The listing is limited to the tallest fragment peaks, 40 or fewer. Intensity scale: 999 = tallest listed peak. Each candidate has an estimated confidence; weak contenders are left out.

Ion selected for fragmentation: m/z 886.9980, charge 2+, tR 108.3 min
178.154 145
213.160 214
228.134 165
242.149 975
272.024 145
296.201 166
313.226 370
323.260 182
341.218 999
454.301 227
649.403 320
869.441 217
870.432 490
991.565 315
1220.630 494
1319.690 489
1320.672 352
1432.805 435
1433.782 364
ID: GALVIVNDLGGDFKGIGK
How sure: strong
Calculated monoisotopic mass: 1771.9832 Da
Precursor error: -1.0 ppm
Matched intensity: 71%
Precursor neutral mass: 1771.981 Da
Assignments: 213.16 internal-LV, 228.13 internal-LGG, 242.15 b3, 313.23 a4, 341.22 b4, 454.30 b5, 649.40 y6, 991.57 y10, 1220.63 y12, 1319.69 y13, 1432.81 y14

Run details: The sample is from Mus musculus. Proteins were cut into peptides with trypsin. The instrument was Orbitrap Exploris 480, and the fragmentation method was HCD.